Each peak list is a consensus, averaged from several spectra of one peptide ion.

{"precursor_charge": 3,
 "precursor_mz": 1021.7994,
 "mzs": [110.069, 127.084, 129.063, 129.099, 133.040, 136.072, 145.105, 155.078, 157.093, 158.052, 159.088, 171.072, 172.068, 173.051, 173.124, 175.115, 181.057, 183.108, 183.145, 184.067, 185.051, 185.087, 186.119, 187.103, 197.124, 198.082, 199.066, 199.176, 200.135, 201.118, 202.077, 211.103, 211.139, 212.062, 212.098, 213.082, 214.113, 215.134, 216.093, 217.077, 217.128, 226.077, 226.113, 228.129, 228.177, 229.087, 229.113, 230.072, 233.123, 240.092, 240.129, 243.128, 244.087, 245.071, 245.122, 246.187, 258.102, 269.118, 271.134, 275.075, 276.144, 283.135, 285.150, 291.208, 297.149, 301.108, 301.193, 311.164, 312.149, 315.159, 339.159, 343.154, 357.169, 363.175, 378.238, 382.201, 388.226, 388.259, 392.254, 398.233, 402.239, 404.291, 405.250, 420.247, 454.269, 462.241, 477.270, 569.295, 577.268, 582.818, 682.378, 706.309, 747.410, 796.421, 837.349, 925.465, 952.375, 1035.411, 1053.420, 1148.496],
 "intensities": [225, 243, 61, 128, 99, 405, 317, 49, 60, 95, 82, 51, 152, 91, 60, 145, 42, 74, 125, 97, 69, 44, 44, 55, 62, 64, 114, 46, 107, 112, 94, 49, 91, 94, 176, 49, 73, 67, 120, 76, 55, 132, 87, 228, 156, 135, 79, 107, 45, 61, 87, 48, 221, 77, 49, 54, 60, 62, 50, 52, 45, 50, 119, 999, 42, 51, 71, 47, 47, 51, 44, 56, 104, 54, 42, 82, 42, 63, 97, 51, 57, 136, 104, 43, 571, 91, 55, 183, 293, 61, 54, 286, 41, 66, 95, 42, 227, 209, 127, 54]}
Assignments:
| m/z | ion |
|---|---|
| 133.04 | imm. C(cam) |
| 136.07 | imm. Y |
| 145.11 | intact tag |
| 276.14 | b1 |
| 285.15 | y3++ |
| 291.21 | y1 |
| 339.16 | internal-INE-H2O |
| 343.15 | internal-NID |
| 357.17 | internal-INE |
| 363.18 | b2 |
| 454.27 | y2 |
| 462.24 | b3 |
| 569.30 | y3 |
| 577.27 | b4 |
| 682.38 | y4 |
| 706.31 | b5 |
| 796.42 | y5 |
| 837.35 | b6 |
| 925.47 | y6 |
| 952.38 | b7 |
| 1035.41 | b8-H2O |
| 1053.42 | b8 |
| 1148.50 | b9-H2O |
Match: [iTRAQ4plex]-MSVDEMDTIINELC[Carbamidomethyl]NNDENIDYK[iTRAQ4plex]
Confidence: 0.99
Next best: n/a
Mods: an iTRAQ 4-plex tag on the N-terminus, carbamidomethylation on C14 and an iTRAQ 4-plex tag on K23
Cleavages seen: 14 of 22
Stretches of unproven order: I9-D17

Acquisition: The sample originates from Plasmodium falciparum. Fragmentation = HCD.